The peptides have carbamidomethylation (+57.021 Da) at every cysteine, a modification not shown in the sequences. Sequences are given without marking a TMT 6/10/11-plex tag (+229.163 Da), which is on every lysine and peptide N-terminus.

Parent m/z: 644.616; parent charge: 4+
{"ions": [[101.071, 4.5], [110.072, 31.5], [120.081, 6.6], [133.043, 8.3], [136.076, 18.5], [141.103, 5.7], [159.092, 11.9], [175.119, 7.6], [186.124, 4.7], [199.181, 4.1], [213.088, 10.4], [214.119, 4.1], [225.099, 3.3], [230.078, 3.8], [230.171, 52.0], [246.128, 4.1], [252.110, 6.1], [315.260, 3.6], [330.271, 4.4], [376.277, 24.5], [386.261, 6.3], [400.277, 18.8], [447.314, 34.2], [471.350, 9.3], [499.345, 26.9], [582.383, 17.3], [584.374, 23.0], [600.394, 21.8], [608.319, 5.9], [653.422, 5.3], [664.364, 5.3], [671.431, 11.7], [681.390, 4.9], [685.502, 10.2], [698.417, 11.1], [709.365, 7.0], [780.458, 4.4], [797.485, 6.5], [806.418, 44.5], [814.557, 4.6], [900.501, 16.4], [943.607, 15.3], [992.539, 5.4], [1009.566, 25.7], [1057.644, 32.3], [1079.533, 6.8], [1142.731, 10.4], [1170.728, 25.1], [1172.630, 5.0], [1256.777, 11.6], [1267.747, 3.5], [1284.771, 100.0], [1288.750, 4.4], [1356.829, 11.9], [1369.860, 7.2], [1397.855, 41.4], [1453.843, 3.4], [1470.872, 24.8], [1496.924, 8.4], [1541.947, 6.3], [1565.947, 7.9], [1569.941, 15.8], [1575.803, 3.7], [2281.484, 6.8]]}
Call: VKQENLNLVCIPTSFQAR, 99%
Monoisotopic mass: 2574.4358 Da
Share of listed intensity explained: 45%
Bond coverage: 11 of 17
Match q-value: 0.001
Protein match: Ribose-5-phosphate isomerase (RPIA, P49247)
Observed mass: 2574.435 Da
Order taken from the database: V1-Q3, C10-I11, S14-A17
Peaks accounted for: 175.119: y1, 608.319: y5, 709.365: y6, 806.418: y7, 1079.533: y9, 814.557: b3, 943.607: b4, 1057.644: b5, 1170.728: b6, 1284.771: b7, 1397.855: b8, 1496.924: b9, 1267.747: b7-NH3, 1142.731: a6, 1256.777: a7, 1369.860: a8, 101.071: immonium Q, 120.081: immonium F, 133.043: immonium C(cam), 230.171: whole tag

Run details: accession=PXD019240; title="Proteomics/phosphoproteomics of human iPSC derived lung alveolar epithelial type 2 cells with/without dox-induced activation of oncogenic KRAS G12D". The sample derives from Homo sapiens. Sample conditions: strain: iPSC line with NKX2-1 GFP and SFTPC tdTomato reporters; material: iPSC-derived alveolar epithelial type 2 cells; genotype: doxycycline-inducible KRAS G12D in AAVS1; extract: whole proteome; tmt mix: doxycycline vs vehicle. Cleaved with trypsin. Which instrument? Q Exactive HF-X. Processing: isotope clusters collapsed and converted to charge 1; other peaks left as measured.